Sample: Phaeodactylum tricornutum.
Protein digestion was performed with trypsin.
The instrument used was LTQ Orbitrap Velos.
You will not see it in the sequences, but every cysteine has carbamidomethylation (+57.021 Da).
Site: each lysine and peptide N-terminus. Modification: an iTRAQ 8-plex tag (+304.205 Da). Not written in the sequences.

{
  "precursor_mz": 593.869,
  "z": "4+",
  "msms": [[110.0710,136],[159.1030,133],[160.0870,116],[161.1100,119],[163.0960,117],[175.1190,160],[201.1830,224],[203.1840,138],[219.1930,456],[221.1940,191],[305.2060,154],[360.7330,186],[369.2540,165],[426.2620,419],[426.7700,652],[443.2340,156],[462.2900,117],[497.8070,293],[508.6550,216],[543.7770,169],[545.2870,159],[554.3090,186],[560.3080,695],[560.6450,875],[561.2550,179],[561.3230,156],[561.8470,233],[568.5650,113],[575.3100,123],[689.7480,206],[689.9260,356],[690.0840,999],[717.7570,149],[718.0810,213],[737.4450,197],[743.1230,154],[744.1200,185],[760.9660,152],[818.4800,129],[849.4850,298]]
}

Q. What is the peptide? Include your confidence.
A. KDAAPKPAETK
P(correct): 98%

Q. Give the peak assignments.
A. 369.2540 [b(1)^2] | 426.7700 [b(2)^2] | 462.2900 [b(3)^2] | 497.8070 [b(4)^2] | 508.6550 [b(6)^3] | 689.9260 [y(7)^2] | 760.9660 [y(9)^2] | 818.4800 [y(10)^2] | 849.4850 [y(5)]

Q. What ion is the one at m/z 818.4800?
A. For m/z 818.4800, the assignment is y(10)^2: the last 10 residues (DAAPKPAETK), charge 2+.

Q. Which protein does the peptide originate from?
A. Histone linker H1 (H1, B7FX66), residues 219 to 229.